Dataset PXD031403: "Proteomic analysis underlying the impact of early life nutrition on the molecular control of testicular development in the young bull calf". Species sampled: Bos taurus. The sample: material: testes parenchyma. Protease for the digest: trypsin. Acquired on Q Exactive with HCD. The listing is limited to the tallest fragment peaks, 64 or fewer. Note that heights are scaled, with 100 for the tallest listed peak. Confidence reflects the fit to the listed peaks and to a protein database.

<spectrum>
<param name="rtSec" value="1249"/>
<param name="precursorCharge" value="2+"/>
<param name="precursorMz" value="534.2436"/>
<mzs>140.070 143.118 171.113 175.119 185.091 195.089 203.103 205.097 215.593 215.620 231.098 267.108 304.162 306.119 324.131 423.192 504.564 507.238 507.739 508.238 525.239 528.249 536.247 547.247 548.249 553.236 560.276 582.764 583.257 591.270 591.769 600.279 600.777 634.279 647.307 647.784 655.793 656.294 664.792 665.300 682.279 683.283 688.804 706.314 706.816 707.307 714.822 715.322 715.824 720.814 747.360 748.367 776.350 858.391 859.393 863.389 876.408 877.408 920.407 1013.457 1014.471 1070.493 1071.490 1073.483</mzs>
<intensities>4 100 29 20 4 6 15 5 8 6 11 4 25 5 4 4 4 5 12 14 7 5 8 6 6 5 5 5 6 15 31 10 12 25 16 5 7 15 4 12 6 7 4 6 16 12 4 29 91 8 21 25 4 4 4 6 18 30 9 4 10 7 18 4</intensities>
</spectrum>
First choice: FGSESGDNVR
Reliability: 90%
Chemical formula: C43H66N14O18 | Monoisotopic mass: 1066.4680 Da | Bonds covered: 6 of 9 | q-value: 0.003 | From protein: ATPase inhibitor, mitochondrial (ATP5IF1, P01096) | Species: Bos taurus | Measured neutral mass: 1066.473 Da | Peptide ends: one end was not made by the enzyme | Residues whose order the peaks leave open: G6-V9
Assignments: 175.119 = y1, 205.097 = b2, 423.192 = y8-H2O++, 525.239 = p-H2O++, 560.276 = y5, 647.307 = y6, 776.350 = y7, 863.389 = y8, 920.407 = y9